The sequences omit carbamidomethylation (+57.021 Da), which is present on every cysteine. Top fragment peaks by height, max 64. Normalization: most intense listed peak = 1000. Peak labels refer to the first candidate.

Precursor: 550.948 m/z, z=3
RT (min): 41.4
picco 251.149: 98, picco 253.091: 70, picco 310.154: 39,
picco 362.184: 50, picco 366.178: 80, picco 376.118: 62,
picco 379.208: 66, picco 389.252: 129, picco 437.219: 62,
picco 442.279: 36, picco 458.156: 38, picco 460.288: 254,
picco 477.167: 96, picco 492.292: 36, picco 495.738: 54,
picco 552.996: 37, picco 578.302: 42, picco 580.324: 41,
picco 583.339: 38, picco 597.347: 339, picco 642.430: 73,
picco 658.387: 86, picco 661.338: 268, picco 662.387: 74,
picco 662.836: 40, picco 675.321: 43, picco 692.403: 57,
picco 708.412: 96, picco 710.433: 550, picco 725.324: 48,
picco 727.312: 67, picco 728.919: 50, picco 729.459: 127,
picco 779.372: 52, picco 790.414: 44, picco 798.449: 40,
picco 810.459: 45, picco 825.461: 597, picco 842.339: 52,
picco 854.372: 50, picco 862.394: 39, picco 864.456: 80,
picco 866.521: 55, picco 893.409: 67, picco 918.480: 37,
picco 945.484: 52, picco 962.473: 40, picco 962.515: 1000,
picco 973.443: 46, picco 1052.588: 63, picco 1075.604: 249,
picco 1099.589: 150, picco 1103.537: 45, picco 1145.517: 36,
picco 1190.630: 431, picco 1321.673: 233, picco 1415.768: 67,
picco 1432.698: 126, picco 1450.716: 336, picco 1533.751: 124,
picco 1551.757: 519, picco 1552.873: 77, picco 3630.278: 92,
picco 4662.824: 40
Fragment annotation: 389.25 -> y3 +TIR, 460.29 -> y4 +A, 597.35 -> y5 +H, 710.43 -> y6 +L, 825.46 -> y7 +D, 962.52 -> y8 +H, 1075.60 -> y9 +I, 1190.63 -> y10 +D, 1321.67 -> y11 +M, 661.34 -> y11++, 1450.72 -> y12 +E, 1551.76 -> y13 +T, 442.28 -> y4-H2O, 580.32 -> y5-NH3, 945.48 -> y8-NH3, 1432.70 -> y12-H2O, 1533.75 -> y13-H2O, 251.15 -> int IH, 253.09 -> int HD, 310.15 -> int HAT, 366.18 -> int DIH, 376.12 -> int EMD, 437.22 -> int DLHA, 477.17 -> int TEMD
Peptide matches:
#1 VTEMDIHDLHATIR | confident, 99%
Modified residues: none; Formula: C70H115N21O23S; Monoisotopic mass: 1649.8195 Da; Intensity explained: 71%; Backbone bonds with an ion: 11 of 13; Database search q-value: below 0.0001

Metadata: Material from Adineta vaga was analysed. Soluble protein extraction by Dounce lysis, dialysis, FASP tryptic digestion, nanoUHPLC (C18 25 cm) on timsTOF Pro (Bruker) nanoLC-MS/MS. Recorded for this sample: material: whole animal soluble protein extract. Cleavage enzyme: trypsin. Instrument of acquisition: timsTOF Pro.